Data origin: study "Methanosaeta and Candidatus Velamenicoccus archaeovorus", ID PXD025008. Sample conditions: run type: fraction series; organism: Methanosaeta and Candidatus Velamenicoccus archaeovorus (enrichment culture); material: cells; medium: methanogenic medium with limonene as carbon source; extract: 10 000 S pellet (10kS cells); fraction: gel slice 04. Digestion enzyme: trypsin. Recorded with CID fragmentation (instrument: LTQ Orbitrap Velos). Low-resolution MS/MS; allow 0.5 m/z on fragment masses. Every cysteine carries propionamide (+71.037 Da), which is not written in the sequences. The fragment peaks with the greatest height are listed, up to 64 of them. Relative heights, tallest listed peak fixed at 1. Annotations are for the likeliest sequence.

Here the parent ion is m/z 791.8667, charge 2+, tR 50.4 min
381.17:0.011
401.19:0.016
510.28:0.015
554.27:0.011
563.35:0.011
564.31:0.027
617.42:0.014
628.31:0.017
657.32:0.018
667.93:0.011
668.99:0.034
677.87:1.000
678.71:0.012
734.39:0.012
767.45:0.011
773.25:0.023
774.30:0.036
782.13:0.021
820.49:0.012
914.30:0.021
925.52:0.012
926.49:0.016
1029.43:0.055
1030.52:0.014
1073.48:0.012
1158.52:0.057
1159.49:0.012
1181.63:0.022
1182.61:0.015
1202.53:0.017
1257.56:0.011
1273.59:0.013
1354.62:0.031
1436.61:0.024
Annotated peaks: y(4) = 510.28 | y(5) = 657.32 | y(11)-H2O 2+ = 668.99 | y(11) 2+ = 677.87 | y(7) = 914.30 | y(8) = 1029.43 | y(8) M+1 = 1030.52 | b(9) = 1073.48 | y(9) = 1158.52 | y(9) M+1 = 1159.49 | b(10) = 1202.53 | b(11) = 1273.59 | y(11) = 1354.62 | b(12) = 1436.61
Peptide: DLPVEDEQFEAYK
Assignment confidence: 0.99
Other contenders: -
Modified residues: none | Elemental formula: C71H103N15O26 | Intensity explained: 80% | Neutral mass: 1581.719 Da | Residues the ladder does not order: D1-L2, P3-V4, E7-Q8